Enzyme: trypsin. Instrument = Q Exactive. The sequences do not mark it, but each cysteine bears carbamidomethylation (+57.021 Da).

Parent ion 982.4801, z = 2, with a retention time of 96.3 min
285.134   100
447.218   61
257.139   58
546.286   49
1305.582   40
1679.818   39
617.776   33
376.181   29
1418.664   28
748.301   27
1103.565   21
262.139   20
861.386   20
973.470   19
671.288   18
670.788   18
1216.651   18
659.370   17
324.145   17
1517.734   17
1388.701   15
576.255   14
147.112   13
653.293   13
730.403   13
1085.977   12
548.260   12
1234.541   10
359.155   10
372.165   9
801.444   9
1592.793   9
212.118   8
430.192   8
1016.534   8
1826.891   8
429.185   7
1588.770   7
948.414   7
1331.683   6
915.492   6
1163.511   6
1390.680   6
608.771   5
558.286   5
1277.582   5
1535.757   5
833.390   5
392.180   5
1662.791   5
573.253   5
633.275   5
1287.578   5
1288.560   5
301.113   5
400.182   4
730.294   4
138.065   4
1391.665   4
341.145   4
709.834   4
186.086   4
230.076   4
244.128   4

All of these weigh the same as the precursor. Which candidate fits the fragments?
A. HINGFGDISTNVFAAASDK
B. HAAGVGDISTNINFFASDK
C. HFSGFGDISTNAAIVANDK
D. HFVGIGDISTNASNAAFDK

C
b and y ion matches: 3 for A, 3 for B, 35 for C and 5 for D.

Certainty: firm
Explained peaks: 147.112 = y1, 262.139 = y2, 376.181 = y3, 447.218 = y4, 546.286 = y5, 659.370 = y6, 730.403 = y7, 801.444 = y8, 915.492 = y9, 1016.534 = y10, 1103.565 = y11, 1216.651 = y12, 1331.683 = y13, 1388.701 = y14, 1535.757 = y15, 1592.793 = y16, 1679.818 = y17, 1826.891 = y18, 285.134 = b2, 372.165 = b3, 429.185 = b4, 576.255 = b5, 633.275 = b6, 748.301 = b7, 861.386 = b8, 948.414 = b9, 1163.511 = b11, 1234.541 = b12, 617.776 = b12++, 1305.582 = b13, 653.293 = b13++, 1418.664 = b14, 709.834 = b14++, 1517.734 = b15, 1588.770 = b16, 244.128 = y2-H2O, 359.155 = y3-NH3, 430.192 = y4-NH3, 1662.791 = y17-NH3, 730.294 = b7-H2O, 573.253 = b11-H2O++, 608.771 = b12-H2O++, 1287.578 = b13-H2O, 1288.560 = b13-NH3, 257.139 = a2, 548.260 = a5, 833.390 = a8, 1277.582 = a13, 973.470 = prec-H2O++, 186.086 = internal NA, 230.076 = internal ND, 301.113 = internal AND, 400.182 = internal VAND